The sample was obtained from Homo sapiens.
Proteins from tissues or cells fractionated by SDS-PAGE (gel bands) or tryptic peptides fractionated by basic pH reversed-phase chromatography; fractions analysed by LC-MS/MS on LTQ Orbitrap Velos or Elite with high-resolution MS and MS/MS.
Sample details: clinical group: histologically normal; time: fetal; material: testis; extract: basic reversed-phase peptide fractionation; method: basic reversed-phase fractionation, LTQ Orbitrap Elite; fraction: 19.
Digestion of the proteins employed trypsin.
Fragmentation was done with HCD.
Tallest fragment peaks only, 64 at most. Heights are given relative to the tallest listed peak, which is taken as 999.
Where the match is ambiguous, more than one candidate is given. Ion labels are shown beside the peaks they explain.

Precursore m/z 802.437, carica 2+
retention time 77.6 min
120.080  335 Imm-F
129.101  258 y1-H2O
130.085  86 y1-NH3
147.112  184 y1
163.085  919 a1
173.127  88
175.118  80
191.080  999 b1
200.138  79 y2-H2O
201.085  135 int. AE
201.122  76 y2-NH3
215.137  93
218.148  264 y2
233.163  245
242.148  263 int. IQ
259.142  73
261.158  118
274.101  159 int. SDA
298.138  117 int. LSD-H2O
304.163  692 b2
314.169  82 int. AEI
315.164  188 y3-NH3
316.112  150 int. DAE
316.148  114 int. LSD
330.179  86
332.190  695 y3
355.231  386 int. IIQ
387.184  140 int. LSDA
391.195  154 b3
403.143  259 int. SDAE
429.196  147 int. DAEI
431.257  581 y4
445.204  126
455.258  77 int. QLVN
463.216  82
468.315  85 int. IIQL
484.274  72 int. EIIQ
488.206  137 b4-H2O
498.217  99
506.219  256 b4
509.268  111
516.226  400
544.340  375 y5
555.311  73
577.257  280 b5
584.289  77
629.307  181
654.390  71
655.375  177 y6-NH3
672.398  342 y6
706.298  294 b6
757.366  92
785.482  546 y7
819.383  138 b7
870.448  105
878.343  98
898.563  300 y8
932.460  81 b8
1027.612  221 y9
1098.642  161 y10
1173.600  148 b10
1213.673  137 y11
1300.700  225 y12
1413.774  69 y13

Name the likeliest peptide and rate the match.
1) (carb)-FLSDAEIIQLVNAK (prob. 99%)

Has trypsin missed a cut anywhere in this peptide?
No, none.